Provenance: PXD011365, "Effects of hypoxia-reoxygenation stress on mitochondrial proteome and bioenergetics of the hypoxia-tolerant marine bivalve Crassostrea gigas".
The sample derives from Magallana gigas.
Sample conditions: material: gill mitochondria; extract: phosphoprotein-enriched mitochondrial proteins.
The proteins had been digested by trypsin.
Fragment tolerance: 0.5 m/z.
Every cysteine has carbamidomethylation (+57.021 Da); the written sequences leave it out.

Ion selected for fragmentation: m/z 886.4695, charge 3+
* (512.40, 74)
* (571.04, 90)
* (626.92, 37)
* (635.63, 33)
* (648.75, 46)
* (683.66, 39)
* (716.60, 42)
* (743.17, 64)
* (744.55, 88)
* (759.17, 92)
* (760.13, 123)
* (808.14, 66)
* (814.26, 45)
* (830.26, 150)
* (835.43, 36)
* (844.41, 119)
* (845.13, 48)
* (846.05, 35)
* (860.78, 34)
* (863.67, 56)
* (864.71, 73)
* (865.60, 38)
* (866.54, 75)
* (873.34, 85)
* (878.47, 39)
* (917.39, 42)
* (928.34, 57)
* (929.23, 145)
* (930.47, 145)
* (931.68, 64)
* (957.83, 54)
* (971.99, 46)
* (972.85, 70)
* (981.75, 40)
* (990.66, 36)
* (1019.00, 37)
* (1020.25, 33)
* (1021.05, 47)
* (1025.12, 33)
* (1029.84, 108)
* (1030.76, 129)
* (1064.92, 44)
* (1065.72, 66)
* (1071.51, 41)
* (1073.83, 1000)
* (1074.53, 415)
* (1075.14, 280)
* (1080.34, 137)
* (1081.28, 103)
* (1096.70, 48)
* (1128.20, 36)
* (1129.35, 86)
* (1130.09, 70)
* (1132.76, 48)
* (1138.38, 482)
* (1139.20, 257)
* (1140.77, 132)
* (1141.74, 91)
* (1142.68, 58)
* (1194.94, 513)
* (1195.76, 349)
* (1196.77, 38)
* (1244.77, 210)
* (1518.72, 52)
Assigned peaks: y8 = 744.55; y11 +PLW = 1140.77; y11^2 = 571.04; y13^2 +YQ = 716.60; y15^2 +HY = 866.54; y17^2 +ET = 981.75; y18^2 +S = 1025.12; y19^2 +P = 1073.83; y20^2 +E = 1138.38; y21^2 +I = 1194.94; y22^3 +V = 830.26; b14^2 = 808.14; b15^2 +L = 864.71; b16^2 +W = 957.83; y20-H2O^2 = 1129.35; y20^3 or b13^2 = 759.17; y11 iso1 = 1141.74
Shortlist:
#1 VAVIEPSETHYYQPLWTLVGGGIK | confident
Calculated monoisotopic mass: 2656.3901 Da
Bonds covered: 12 of 23
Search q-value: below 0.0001
Precursor neutral mass: 2656.387 Da
Order taken from the database: V1-A2, E8-T9, H10-Y11, Y12-Q13, T17-K24